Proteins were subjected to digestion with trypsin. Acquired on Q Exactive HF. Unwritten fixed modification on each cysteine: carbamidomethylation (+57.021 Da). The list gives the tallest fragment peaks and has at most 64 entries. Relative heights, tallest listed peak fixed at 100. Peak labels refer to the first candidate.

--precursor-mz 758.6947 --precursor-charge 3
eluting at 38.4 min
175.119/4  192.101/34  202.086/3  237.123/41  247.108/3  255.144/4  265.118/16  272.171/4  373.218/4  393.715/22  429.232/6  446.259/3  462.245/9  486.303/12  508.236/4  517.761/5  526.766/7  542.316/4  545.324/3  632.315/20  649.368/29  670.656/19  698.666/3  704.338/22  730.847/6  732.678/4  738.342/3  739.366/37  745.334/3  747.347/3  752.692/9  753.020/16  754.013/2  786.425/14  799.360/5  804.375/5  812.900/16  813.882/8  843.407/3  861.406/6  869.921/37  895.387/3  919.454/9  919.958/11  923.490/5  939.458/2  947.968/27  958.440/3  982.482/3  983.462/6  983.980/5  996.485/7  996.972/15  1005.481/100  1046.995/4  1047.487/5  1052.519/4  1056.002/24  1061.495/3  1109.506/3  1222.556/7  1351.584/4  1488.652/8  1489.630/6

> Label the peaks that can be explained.
175.119 -> y1, 272.171 -> y2, 373.218 -> y3, 486.303 -> y4, 649.368 -> y5, 786.425 -> y6, 393.715 -> y6++, 923.490 -> y7, 462.245 -> y7++, 1052.519 -> y8, 526.766 -> y8++, 739.366 -> y12++, 812.900 -> y13++, 869.921 -> y14++, 919.454 -> y15++, 947.968 -> y16++, 632.315 -> y16+++, 1005.481 -> y17++, 670.656 -> y17+++, 1056.002 -> y18++, 704.338 -> y18+++, 265.118 -> b2, 1222.556 -> b11, 1351.584 -> b12, 1488.652 -> b13, 255.144 -> y2-NH3, 517.761 -> y8-H2O++, 730.847 -> y12-NH3++, 861.406 -> y14-NH3++, 939.458 -> y16-NH3++, 996.972 -> y17-NH3++, 1046.995 -> y18-H2O++, 1047.487 -> y18-NH3++, 247.108 -> b2-H2O, 237.123 -> a2, 752.692 -> p-H2O+++, 753.020 -> p-NH3+++, 919.958 -> y15++ isotope

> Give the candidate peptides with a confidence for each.
YTN(deam)GVNFPGRDEHHYITPR (firm)